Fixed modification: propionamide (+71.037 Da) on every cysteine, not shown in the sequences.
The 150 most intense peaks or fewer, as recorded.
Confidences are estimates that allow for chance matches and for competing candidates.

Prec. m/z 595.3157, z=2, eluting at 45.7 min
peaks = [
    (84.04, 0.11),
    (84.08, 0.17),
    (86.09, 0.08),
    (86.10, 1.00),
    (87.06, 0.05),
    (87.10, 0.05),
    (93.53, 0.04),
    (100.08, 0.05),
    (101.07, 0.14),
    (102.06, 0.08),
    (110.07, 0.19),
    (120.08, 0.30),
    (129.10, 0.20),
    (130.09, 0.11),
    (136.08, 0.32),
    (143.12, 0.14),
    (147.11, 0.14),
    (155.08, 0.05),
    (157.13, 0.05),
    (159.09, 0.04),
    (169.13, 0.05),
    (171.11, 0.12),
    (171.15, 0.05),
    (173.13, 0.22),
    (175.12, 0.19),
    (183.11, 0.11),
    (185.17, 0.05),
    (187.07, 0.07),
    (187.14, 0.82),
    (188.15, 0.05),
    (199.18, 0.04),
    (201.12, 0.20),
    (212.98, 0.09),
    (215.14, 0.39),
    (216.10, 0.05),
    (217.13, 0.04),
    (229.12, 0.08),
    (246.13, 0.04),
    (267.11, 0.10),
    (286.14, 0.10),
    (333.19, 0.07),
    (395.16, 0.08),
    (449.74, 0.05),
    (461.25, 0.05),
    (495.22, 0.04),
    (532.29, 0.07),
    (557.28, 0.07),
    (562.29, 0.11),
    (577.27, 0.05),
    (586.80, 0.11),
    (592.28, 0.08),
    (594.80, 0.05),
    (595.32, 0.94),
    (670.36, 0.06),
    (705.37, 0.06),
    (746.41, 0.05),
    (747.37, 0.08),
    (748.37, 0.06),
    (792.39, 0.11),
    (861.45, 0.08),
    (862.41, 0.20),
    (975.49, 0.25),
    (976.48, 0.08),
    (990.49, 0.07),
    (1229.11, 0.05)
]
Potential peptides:
1) TLLDSQAQWK	very strong
Calculated monoisotopic mass: 1188.6139 Da
Precursor error: +2.5 ppm
Matched intensity: 50%
Measured neutral mass: 1188.617 Da
Order not fixed by the main ion series: T1-L2, S5-Q6
Explained peaks: 147.11 y1; 333.19 y2; 461.25 y3; 532.29 y4; 747.37 y6; 862.41 y7; 975.49 y8; 215.14 b2; 129.10 y1-H2O; 130.09 y1-NH3; 187.14 a2; 586.80 precursor-NH3 2+; 201.12 LD-CO internal; 216.10 SQ internal; 229.12 LD internal; 84.04 Q-NH3 immonium; 84.08 K-NH3 immonium; 86.10 L/I immonium; 101.07 Q immonium; 159.09 W immonium; 87.10 L/I immonium 13C; 188.15 a2 13C; 748.37 y6 13C; 976.48 y8 13C

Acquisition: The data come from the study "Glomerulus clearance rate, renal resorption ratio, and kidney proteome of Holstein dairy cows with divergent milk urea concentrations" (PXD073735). Organism of origin: Bos taurus. The sample: strain: German Holstein; material: kidney cortex and medulla; medium: total mixed ration, 15% crude protein. The digest was prepared with trypsin. Tandem mass spectra were obtained on Q Exactive HF.